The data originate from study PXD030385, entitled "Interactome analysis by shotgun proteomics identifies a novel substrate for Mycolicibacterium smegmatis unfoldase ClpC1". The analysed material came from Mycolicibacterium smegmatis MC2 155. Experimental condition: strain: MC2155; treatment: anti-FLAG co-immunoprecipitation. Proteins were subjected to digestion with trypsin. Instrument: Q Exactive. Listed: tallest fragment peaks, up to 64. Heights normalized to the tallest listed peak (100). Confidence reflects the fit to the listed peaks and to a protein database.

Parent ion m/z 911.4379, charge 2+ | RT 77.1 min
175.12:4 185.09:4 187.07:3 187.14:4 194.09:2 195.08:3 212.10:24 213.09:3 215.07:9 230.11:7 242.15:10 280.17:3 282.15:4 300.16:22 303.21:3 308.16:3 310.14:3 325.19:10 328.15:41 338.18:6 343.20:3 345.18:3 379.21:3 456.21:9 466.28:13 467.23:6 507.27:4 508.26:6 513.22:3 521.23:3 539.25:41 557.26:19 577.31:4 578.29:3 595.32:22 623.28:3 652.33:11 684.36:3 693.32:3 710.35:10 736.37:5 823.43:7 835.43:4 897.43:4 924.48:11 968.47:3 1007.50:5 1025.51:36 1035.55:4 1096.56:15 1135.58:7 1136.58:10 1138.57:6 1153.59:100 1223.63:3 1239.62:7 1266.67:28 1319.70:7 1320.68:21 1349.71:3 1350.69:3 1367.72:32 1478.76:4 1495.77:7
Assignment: GGESGNPSTSLVLDQ(+0.98)FGR
ID confidence: strong, 90%
Molecular formula: C76H120N22O30
Calculated mass: 1820.8541 Da
Error: +3.9 ppm
Backbone bonds with an ion: 9 of 17
From protein: ATP-dependent Clp protease ATP-binding subunit ClpC1 (clpC1, A0R574)
Residues: 159-176
Species: Mycolicibacterium smegmatis
Neutral mass: 1820.861 Da
Assigned peaks:
| m/z | ion |
|---|---|
| 175.12 | y1 |
| 379.21 | y3 |
| 508.26 | y4 |
| 623.28 | y5 |
| 652.33 | y12-NH3²⁺ |
| 736.37 | y6 |
| 835.43 | y7 |
| 1035.55 | y9 |
| 1223.63 | y11 |
| 1320.68 | y12 |